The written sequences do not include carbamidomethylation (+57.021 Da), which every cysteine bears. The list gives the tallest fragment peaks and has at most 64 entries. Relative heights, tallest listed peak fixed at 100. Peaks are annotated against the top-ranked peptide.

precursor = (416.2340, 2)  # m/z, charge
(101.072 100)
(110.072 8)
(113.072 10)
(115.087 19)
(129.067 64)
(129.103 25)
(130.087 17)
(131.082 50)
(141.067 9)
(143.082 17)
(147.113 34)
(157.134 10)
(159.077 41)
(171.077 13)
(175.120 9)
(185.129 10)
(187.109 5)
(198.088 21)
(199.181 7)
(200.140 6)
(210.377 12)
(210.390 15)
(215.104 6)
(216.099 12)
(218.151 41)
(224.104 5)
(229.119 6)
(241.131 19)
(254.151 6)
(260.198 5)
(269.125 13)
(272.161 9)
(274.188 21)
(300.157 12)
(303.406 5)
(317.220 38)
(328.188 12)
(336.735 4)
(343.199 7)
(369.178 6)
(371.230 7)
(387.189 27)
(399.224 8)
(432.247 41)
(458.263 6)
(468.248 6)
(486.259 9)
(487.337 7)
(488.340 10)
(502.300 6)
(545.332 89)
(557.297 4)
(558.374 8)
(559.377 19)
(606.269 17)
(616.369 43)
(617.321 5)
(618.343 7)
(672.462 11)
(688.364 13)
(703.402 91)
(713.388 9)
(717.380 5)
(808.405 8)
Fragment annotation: [(147.113, "y1 +K"), (218.151, "y2 +A"), (317.220, "y3 +V"), (432.247, "y4 +D"), (545.332, "y5 +L"), (616.369, "y6 +A"), (703.402, "y7 +S"), (129.067, "b2 +GA"), (216.099, "b3 +S"), (129.103, "y1-H2O"), (130.087, "y1-NH3"), (200.140, "y2-H2O"), (343.199, "y7-H2O++"), (198.088, "b3-H2O"), (269.125, "b4-H2O"), (101.072, "a2"), (131.082, "internal-AS-CO"), (141.067, "internal-AS-H2O"), (157.134, "internal-AL-CO"), (159.077, "internal-AS"), (185.129, "internal-AL"), (187.109, "internal-DV-CO"), (215.104, "internal-DV"), (229.119, "internal-LD"), (254.151, "internal-SAL-H2O"), (272.161, "internal-SAL"), (300.157, "internal-ALD"), (328.188, "internal-LDV"), (387.189, "internal-SALD"), (399.224, "internal-ALDV")]
Rank 1: GASALDVAK
Assignment confidence: 99%
PTMs: none
Formula: C35H62N10O13
Calculated monoisotopic mass: 830.4498 Da
Mass error: +4.4 ppm
Share of listed intensity explained: 72%
Backbone bonds with an ion: 7 of 8
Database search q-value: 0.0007
Protein: Phosphate carrier protein, mitochondrial (Mpcp1, Q7JUS9)
Location: 306-314
Stretches of unproven order: G1-A2

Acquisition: The sample was prepared from Drosophila melanogaster. Proteolysis: trypsin. Frag. method: HCD.